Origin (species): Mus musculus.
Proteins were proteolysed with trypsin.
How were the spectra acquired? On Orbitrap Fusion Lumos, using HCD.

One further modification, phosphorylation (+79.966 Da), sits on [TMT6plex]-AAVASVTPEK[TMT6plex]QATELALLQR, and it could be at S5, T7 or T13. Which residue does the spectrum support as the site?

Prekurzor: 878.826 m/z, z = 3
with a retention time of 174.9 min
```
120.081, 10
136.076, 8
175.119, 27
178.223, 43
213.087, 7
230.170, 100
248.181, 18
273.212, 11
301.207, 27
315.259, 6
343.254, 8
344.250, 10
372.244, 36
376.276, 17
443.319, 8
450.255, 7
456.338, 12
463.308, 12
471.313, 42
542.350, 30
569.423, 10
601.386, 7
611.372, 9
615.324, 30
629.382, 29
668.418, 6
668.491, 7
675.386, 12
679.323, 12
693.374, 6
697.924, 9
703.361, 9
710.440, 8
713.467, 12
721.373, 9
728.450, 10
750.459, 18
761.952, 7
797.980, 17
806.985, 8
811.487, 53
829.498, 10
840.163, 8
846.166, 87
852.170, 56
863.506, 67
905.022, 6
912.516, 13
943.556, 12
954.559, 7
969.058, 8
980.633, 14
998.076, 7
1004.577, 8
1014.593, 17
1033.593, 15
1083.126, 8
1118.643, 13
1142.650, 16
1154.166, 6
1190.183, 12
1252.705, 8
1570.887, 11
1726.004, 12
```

The ion evidence from b5 at 629.382 and b6 at 728.450 matches a modified T7 and not a modification on S5. What is seen for y11²⁺ at 750.459, y13²⁺ at 863.506 and y9 at 1014.593 fits T7 and does not fit T13. [TMT6plex]-AAVASVT[Phospho]PEK[TMT6plex]QATELALLQR, modified at T7.

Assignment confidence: 99%
Interpreted peaks: 230.170 is whole tag; 846.166 is precursor-H3PO4³⁺; 863.506 is y13²⁺; 811.487 is b7-H3PO4; 471.313 is b3; 372.244 is b2; 542.350 is b4; 629.382 is b5; 175.119 is y1; 301.207 is b1; 750.459 is y11²⁺; 1014.593 is y9; 1142.650 is y10; 1033.593 is y17-H3PO4²⁺; 1118.643 is y19-H3PO4²⁺; 912.516 is b14-H3PO4²⁺; 713.467 is y6; 1726.004 is y13; 943.556 is y8; 273.212 is a1; 728.450 is b6; 344.250 is a2; 611.372 is b5-H2O; 697.924 is b10-H3PO4²⁺; 1083.126 is y18-H3PO4²⁺; 969.058 is b15-H3PO4²⁺; 443.319 is a3; 1004.577 is b16-H3PO4²⁺; 710.440 is b6-H2O; 954.559 is y15-H3PO4²⁺; 998.076 is y16-H3PO4²⁺; 761.952 is b11-H3PO4²⁺; 601.386 is a5; 905.022 is y14-H3PO4²⁺